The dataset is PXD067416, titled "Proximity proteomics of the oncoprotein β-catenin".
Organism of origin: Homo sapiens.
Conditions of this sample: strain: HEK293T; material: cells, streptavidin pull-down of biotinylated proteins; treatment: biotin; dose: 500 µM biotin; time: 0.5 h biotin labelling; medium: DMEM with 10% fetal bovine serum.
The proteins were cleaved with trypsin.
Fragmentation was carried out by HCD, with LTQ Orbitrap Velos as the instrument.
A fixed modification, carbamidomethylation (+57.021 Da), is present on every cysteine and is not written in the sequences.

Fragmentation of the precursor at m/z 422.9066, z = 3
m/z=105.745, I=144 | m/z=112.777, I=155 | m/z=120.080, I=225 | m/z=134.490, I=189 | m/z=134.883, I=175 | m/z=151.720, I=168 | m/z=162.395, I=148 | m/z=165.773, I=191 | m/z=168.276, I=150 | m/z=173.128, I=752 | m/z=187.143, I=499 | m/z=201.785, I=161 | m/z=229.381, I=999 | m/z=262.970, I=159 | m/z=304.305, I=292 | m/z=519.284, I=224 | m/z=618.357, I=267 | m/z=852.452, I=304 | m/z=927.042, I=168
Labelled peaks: 519.284 y4+, 618.357 y5+, 852.452 y7+, 173.128 a2+, 120.080 Imm-F
Peptide candidates: {"SLTLSFVSERK": "90%"}
Modified residues: none
Molecular formula: C56H95N15O18
Calculated mass: 1265.6980 Da
Mass error: +0.0 ppm
Backbone bonds with an ion: 3 of 10
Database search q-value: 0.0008
Protein: Leucine zipper protein 1 (LUZP1, Q86V48)
Residues: 188-198
Organism: Homo sapiens